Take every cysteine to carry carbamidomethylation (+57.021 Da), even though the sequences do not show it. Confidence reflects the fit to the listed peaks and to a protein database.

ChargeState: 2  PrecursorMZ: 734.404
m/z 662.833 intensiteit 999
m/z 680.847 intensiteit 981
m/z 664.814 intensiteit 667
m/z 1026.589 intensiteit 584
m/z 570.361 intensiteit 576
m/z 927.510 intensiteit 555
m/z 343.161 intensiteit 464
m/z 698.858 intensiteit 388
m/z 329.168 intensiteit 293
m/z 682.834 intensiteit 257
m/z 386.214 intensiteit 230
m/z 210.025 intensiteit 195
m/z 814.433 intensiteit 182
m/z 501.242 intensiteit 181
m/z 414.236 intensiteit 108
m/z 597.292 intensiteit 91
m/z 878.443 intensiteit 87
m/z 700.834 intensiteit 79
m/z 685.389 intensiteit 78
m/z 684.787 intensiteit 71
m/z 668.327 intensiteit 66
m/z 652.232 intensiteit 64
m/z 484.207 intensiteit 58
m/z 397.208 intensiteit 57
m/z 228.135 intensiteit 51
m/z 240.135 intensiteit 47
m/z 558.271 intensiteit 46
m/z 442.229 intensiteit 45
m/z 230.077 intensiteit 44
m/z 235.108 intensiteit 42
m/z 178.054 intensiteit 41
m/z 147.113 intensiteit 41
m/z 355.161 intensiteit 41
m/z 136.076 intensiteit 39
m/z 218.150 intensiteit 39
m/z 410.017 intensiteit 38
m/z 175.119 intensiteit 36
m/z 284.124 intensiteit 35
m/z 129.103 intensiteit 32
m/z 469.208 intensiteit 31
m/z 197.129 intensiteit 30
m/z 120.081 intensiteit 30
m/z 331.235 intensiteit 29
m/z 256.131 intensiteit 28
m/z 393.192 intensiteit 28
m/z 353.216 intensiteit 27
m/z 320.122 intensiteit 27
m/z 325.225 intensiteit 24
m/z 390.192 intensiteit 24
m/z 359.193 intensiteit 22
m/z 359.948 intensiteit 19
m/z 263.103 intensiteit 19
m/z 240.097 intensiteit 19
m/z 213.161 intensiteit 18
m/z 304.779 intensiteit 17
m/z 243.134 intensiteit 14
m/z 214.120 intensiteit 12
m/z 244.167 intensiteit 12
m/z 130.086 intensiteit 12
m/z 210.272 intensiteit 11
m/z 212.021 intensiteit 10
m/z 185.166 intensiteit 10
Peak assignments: y1 +K at 147.113 | y2 +A at 218.150 | y3 +I at 331.235 | y6 +PAA at 570.361 | y7 +D at 685.389 | y8 +E at 814.433 | y9 +L at 927.510 | y10 +V at 1026.589 | b2 +LN at 228.135 | b3 +D at 343.161 | b4 +V at 442.229 | y1-H2O at 129.103 | y1-NH3 at 130.086 | a4 at 414.236 | internal-PAA at 240.135 | internal-DPA at 284.124 | internal-PAAI at 353.216 | internal-DPAA at 355.161
Hits:
1. LNDVVLEDPAAIAK (confidence 99%)
Modifications: none
Molecular formula: C65H110N16O22
Calculated monoisotopic mass: 1466.7981 Da
Backbone bonds with an ion: 10 of 13
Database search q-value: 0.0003
Source protein: NAD-dependent epimerase/dehydratase domain-containing protein (CHLRE_16g650000v5, A8J9I9)
Species: Chlamydomonas reinhardtii

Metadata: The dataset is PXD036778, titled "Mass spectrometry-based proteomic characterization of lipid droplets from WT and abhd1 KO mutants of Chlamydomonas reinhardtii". The sample analysed here came from Chlamydomonas reinhardtii. Lipid droplets isolated by sucrose gradient flotation from French-press lysed N-starved cells, detergent and salt washed, trypsin digested, nanoLC-MS/MS on Q Exactive HF, label-free. Sample conditions: material: isolated lipid droplets; treatment: nitrogen starvation; genotype: abhd1-2 knockout. Protein cleavage by trypsin. Note that the instrument was Q Exactive HF.